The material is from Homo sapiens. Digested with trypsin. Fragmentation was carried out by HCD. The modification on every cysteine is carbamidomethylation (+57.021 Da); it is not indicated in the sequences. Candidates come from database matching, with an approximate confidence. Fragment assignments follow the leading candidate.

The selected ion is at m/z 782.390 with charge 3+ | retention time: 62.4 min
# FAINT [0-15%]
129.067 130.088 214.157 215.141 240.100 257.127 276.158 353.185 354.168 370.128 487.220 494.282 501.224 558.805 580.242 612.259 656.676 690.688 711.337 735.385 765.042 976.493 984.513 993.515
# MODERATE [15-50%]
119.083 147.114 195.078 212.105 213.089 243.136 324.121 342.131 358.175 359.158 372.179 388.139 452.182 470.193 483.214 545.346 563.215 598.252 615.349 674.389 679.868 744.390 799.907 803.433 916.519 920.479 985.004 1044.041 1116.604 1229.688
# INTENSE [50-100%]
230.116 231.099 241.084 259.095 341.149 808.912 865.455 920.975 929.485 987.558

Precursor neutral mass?
The expression (m/z − 1.00728) × 3 evaluates to 2344.148 Da.

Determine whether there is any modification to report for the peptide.
No, none.

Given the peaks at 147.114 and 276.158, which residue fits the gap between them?
The gap equals 129.044 and corresponds to glutamate (E), which has a residue mass of 129.043.

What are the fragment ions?
147.11 y(1), 276.16 y(2), 545.35 y(4), 674.39 y(5), 803.43 y(6), 916.52 y(7), 987.56 y(8), 494.28 y(8)^2, 1116.60 y(9), 558.81 y(9)^2, 1229.69 y(10), 615.35 y(10)^2, 679.87 y(11)^2, 744.39 y(12)^2, 808.91 y(13)^2, 865.46 y(14)^2, 929.49 y(15)^2, 993.52 y(16)^2, 1044.04 y(17)^2, 259.10 b(2), 130.09 y(1)-17, 735.39 y(12)-18^2, 799.91 y(13)-18^2, 920.48 y(15)-18^2, 920.98 y(15)-17^2, 984.51 y(16)-18^2, 985.00 y(16)-17^2, 241.08 b(2)-18, 342.13 b(3)-18, 470.19 b(4)-18, 598.25 b(5)-18, 711.34 b(6)-18, 231.10 a(2), 212.11 TQ-18 internal, 215.14 LE-28 internal, 230.12 TQ internal, 243.14 LE internal, 257.13 QQ internal, 341.15 ETQ-18 internal, 354.17 LEE-18 internal, 358.18 TQQ internal, 359.16 ETQ internal, 370.13 EEE-18 internal, 372.18 LEE internal, 388.14 EEE internal, 487.22 ETQQ internal, 501.22 LEEE internal

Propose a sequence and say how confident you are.
EETQQLEEELEALEERLEK
Posterior probability: 99%

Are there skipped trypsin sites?
1, namely after R16.